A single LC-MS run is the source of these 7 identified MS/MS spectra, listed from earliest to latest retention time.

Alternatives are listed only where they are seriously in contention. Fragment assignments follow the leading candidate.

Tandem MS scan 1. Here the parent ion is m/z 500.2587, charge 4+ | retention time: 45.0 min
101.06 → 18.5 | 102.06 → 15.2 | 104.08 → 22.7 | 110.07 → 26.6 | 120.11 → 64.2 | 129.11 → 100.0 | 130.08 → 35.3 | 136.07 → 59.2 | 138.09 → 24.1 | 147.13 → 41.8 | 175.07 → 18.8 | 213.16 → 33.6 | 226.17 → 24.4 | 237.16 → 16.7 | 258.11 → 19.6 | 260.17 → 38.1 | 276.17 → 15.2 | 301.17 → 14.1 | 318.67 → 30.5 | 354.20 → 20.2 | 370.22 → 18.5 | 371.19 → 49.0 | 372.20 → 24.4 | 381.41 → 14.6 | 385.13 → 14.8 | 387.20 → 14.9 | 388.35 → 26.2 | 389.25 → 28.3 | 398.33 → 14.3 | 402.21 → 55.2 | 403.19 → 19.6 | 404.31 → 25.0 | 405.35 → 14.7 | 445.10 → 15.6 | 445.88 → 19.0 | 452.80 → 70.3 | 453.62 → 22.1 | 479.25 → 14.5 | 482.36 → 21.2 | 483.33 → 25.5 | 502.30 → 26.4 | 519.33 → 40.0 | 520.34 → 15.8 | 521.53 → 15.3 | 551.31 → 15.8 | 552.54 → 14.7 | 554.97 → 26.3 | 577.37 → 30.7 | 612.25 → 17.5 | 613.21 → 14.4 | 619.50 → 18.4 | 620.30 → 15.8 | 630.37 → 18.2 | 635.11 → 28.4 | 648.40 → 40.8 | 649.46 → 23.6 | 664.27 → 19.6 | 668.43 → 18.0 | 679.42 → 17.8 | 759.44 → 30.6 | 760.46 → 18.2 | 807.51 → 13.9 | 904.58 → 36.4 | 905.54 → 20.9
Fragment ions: 110.07 -> Imm-H | 120.11 -> Imm-F | 129.11 -> y1-H2O+ | 136.07 -> Imm-Y | 147.13 -> y1+ | 237.16 -> a2+ | 276.17 -> y2+ | 381.41 -> b6++ | 402.21 -> b3+ | 403.19 -> b3+ isotope | 404.31 -> y3+ | 445.88 -> y11+++ | 452.80 -> y7++ | 483.33 -> b4-H2O+ or b12+++ | 551.31 -> y4+ | 619.50 -> y10++ | 664.27 -> b5+ | 679.42 -> y5+ | 807.51 -> y6+ | 904.58 -> y7+ | 905.54 -> y7+ isotope
Peptide: TYHVYPDFAPQKFKEK - 0.99
PTMs: none
Precursor mass error: +0.5 ppm

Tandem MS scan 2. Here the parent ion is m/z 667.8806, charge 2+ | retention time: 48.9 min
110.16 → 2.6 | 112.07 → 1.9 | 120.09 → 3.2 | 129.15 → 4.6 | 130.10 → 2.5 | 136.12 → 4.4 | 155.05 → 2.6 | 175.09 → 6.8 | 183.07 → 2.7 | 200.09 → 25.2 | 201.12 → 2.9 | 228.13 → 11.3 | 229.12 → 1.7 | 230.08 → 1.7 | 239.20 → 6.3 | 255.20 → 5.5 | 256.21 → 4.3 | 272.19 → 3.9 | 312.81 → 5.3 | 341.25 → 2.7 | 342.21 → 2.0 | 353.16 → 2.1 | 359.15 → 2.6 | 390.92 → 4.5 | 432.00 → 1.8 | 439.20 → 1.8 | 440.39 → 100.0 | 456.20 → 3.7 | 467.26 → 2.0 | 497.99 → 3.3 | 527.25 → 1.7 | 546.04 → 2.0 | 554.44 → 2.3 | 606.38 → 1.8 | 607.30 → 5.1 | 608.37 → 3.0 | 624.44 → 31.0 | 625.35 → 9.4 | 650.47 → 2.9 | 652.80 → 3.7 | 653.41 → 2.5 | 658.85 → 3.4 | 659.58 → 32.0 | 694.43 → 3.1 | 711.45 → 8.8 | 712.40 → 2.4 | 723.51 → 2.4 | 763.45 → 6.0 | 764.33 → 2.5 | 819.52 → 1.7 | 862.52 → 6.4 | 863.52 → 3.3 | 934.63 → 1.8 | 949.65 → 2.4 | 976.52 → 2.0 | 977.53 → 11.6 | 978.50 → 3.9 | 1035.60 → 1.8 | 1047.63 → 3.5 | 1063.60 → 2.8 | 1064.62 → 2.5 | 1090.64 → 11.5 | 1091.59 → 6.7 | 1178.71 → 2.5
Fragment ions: 175.09 -> y1+ | 200.09 -> a2+ | 228.13 -> b2+ | 255.20 -> y2-NH3+ | 272.19 -> y2+ | 312.81 -> y6++ | 341.25 -> b3+ | 359.15 -> y3+ | 390.92 -> y7++ | 439.20 -> b4-NH3+ | 440.39 -> y8++ | 456.20 -> b4+ | 527.25 -> y5+ | 554.44 -> y10++ | 606.38 -> y6-H2O+ | 607.30 -> y6-NH3+ | 624.44 -> y6+ | 625.35 -> y6+ isotope | 658.85 -> precursor-H2O++ | 694.43 -> b6-NH3+ | 711.45 -> b6+ | 712.40 -> b6+ isotope | 763.45 -> y7-NH3+ | 764.33 -> y7-NH3+ isotope | 862.52 -> y8-NH3+ | 863.52 -> y8-NH3+ isotope | 977.53 -> y9-NH3+ | 978.50 -> y9-NH3+ isotope | 1063.60 -> b10+ | 1090.64 -> y10-NH3+ | 1091.59 -> y10-NH3+ isotope
Peptide: NILDVRPPASPR - 0.99
PTMs: none
Precursor mass error: +0.0 ppm

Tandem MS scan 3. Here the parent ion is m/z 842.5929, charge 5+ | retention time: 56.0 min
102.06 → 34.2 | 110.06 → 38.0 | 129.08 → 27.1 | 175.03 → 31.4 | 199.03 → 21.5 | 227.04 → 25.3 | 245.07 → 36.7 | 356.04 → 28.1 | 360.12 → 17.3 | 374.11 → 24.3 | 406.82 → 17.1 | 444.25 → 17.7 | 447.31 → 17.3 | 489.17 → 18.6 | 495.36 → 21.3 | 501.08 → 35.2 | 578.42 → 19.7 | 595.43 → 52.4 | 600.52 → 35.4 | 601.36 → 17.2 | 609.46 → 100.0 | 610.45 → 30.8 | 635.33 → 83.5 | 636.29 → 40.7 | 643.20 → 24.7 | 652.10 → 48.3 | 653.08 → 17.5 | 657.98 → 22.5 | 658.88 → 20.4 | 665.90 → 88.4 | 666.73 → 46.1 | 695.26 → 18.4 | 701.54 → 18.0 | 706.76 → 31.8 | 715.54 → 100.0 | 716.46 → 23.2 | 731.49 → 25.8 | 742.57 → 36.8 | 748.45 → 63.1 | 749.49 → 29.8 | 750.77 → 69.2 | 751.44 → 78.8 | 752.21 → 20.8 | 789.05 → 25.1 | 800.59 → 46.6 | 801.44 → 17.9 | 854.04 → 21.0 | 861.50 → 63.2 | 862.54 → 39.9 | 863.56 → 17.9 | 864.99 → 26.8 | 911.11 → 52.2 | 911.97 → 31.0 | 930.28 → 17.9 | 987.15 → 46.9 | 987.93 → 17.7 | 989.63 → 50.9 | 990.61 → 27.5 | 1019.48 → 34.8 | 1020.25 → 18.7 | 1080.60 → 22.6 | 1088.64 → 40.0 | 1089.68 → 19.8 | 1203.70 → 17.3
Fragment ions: 110.06 -> Imm-H | 175.03 -> y1+ | 360.12 -> y3+ | 447.31 -> y4+ | 495.36 -> y9++ | 578.42 -> y5+ | 609.46 -> b12++ | 635.33 -> y6+ | 636.29 -> y6+ isotope | 665.90 -> b13++ | 695.26 -> b7+ | 715.54 -> b14++ | 748.45 -> y7+ | 749.49 -> y7+ isotope | 789.05 -> y14++ | 800.59 -> b16++ | 861.50 -> y8+ | 862.54 -> y8+ isotope | 864.99 -> b17++ or y23-H2O+++ | 911.11 -> y16++ | 987.15 -> b19++ | 989.63 -> y9+ | 990.61 -> y9+ isotope | 1080.60 -> b11+ or y29-H2O+++ | 1088.64 -> y10+ | 1089.68 -> y10+ isotope | 1203.70 -> y11+
Peptide: C(+57.02)GSGPVHISGQHLVAVEEDAESEDEDEEDVKLLGMSGKR - 0.99
PTMs: carbamidomethylation on C1
Precursor mass error: +0.2 ppm

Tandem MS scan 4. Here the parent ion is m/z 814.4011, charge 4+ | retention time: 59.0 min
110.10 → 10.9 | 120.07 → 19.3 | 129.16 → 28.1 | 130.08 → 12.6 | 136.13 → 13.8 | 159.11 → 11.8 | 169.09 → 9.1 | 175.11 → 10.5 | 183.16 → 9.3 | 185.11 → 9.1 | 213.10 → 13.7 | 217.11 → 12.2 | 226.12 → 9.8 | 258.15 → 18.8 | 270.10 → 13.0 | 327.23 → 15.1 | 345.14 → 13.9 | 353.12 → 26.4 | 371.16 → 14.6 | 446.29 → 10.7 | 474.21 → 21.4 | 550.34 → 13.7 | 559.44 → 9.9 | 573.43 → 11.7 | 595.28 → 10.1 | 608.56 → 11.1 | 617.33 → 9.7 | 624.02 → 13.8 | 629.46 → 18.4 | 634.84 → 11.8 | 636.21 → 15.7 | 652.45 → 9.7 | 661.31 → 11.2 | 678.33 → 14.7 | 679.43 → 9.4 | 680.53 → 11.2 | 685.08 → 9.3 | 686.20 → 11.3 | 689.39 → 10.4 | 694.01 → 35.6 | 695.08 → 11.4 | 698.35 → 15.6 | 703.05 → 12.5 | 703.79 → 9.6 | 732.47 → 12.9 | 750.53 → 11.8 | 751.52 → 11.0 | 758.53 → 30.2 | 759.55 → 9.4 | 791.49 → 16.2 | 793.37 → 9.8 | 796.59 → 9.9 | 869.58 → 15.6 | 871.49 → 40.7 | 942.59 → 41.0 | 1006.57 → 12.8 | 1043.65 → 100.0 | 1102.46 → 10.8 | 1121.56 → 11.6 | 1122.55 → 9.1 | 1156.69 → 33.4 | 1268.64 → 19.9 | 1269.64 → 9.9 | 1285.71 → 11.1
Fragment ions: 110.10 -> Imm-H | 120.07 -> Imm-F | 136.13 -> Imm-Y | 159.11 -> Imm-W | 169.09 -> b2-NH3+ | 258.15 -> y2-NH3+ | 550.34 -> y5+ | 573.43 -> b9++ | 634.84 -> y11++ | 636.21 -> b6+ | 652.45 -> b11++ | 661.31 -> y6-NH3+ | 678.33 -> y6+ | 694.01 -> b12-H2O++ | 703.05 -> b12++ | 758.53 -> y21+++ | 791.49 -> y7+ | 869.58 -> y16++ | 1006.57 -> y9+ | 1121.56 -> y10+ | 1122.55 -> y10+ isotope | 1268.64 -> y11+ | 1269.64 -> y11+ isotope
Peptide: KGDVVHC(+57.02)WYTGTLPDGTVFDTNIQTSSKK - 0.99
PTMs: carbamidomethylation on C7
Precursor mass error: +1.2 ppm

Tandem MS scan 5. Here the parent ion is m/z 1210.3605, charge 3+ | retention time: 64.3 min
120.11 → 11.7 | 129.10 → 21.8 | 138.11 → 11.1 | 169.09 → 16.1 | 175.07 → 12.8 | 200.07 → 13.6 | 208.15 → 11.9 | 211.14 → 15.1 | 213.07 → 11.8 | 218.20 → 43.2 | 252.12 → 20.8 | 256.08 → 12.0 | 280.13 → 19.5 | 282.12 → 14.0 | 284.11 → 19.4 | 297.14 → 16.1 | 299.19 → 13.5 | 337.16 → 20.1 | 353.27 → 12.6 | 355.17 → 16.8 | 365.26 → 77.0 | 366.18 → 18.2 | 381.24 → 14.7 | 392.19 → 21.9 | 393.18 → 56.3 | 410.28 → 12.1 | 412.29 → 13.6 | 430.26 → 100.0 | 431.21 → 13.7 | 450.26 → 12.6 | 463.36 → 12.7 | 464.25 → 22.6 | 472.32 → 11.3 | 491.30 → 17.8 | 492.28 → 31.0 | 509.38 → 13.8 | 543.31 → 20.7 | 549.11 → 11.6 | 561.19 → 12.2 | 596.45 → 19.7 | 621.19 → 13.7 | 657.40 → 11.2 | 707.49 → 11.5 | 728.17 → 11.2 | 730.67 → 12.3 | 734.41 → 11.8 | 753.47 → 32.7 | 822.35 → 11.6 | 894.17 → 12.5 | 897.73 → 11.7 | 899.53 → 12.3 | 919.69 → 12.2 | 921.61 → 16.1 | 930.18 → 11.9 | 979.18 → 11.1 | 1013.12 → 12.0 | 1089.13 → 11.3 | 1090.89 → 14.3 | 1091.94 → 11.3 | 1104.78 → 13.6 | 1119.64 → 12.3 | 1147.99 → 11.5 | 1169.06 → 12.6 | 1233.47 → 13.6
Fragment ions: 129.10 -> y1-H2O+ | 208.15 -> b2-H2O+ | 218.20 -> y2+ | 280.13 -> b3-NH3+ | 297.14 -> b3+ | 393.18 -> b4-NH3+ | 410.28 -> b4+ | 412.29 -> y4-H2O+ | 430.26 -> y4+ | 431.21 -> y4+ isotope | 491.30 -> b5-H2O+ | 492.28 -> b5-NH3+ | 509.38 -> b5+ | 543.31 -> y5+ | 596.45 -> b6+ | 753.47 -> y7+ | 899.53 -> y17++ | 921.61 -> y9+ | 1104.78 -> y21++ | 1119.64 -> y11+ | 1169.06 -> y22++ | 1233.47 -> y23++
Peptide: QPALVSTPGLSIKEPVTLPTRPQVPTPAPLLPDAK - 0.90
PTMs: none
Precursor mass error: -0.2 ppm

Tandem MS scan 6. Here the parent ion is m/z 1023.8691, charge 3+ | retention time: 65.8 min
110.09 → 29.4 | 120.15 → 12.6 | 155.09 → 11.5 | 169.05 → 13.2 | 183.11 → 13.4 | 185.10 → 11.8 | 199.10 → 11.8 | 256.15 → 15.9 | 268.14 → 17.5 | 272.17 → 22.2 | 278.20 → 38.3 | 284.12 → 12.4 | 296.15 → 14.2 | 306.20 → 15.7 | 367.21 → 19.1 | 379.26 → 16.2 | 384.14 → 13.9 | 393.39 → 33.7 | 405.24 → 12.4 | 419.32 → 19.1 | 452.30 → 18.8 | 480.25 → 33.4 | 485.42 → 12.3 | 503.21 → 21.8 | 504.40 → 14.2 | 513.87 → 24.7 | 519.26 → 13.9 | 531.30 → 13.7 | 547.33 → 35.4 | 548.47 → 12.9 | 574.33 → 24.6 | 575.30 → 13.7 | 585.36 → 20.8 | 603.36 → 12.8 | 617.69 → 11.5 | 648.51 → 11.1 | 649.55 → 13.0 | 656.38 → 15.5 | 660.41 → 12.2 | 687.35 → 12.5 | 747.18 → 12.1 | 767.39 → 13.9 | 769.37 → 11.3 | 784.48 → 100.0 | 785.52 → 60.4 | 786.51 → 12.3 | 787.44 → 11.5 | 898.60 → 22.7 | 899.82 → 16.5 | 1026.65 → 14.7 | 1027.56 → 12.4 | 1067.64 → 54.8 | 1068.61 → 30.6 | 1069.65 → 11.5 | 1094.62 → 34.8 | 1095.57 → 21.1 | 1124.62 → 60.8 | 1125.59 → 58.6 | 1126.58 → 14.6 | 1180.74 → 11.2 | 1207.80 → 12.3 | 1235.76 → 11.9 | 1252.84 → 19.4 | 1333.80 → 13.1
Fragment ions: 110.09 -> Imm-H | 272.17 -> y2+ | 405.24 -> b4+ | 503.21 -> y5+ | 574.33 -> y6+ | 585.36 -> b6-H2O+ | 603.36 -> b6+ | 656.38 -> b7-H2O+ | 687.35 -> y7+ | 767.39 -> y8-NH3+ | 769.37 -> b8-H2O+ | 784.48 -> y8+ | 785.52 -> y8+ isotope | 1067.64 -> y10+ | 1068.61 -> y10+ isotope | 1124.62 -> y11+ | 1333.80 -> b13+
Peptide: (-17.03)-QPVPPTALPAHLQPSAQTQGPWPLASSGPR - 0.90
PTMs: cyclisation to pyroglutamate on the N-terminus
Precursor mass error: +0.7 ppm

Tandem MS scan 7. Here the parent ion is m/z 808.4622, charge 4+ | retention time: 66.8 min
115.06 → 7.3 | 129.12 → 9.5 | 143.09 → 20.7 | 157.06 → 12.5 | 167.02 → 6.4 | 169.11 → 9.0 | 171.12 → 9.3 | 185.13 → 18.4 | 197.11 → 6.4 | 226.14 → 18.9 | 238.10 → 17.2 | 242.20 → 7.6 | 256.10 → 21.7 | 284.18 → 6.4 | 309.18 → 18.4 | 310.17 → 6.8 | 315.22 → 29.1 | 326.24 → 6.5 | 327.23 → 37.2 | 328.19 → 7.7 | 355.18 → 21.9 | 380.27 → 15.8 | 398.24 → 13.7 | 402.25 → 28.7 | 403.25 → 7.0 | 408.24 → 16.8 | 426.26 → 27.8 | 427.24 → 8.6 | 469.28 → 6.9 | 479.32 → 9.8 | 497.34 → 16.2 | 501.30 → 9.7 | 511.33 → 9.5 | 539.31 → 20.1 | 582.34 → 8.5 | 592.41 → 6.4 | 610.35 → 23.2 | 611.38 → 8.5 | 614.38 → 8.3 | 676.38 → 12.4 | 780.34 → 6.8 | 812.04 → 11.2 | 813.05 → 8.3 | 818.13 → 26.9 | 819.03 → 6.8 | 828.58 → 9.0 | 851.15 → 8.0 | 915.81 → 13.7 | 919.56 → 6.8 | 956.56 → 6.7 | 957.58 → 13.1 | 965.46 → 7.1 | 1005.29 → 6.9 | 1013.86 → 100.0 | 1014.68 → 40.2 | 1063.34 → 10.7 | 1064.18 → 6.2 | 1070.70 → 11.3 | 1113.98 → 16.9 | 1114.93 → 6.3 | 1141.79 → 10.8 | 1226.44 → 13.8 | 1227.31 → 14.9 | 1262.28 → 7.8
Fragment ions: 129.12 -> y1-H2O+ | 143.09 -> a2+ | 171.12 -> b2+ | 315.22 -> y3+ | 327.23 -> a4+ | 355.18 -> b4+ | 398.24 -> a5+ | 402.25 -> y4+ | 403.25 -> y4+ isotope | 408.24 -> b5-H2O+ | 426.26 -> b5+ | 427.24 -> b5+ isotope | 479.32 -> y9++ | 497.34 -> a6+ | 501.30 -> y5+ | 614.38 -> y6+ | 676.38 -> y19+++ | 780.34 -> b9+ | 818.13 -> y23+++ | 828.58 -> y8+ | 851.15 -> y16++ | 915.81 -> y17++ | 957.58 -> y9+ | 1013.86 -> y19++ | 1063.34 -> y20++ | 1070.70 -> y10+ | 1113.98 -> y21++ | 1141.79 -> y11+ | 1226.44 -> y23++
Peptide: GLPSAVALAPQTVPVEKDTSKAIETLLVSPAK - 0.99
PTMs: none
Precursor mass error: +0.7 ppm

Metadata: Source organism: Mus musculus. Cleaved with trypsin. Fragment tolerance: 0.5 m/z.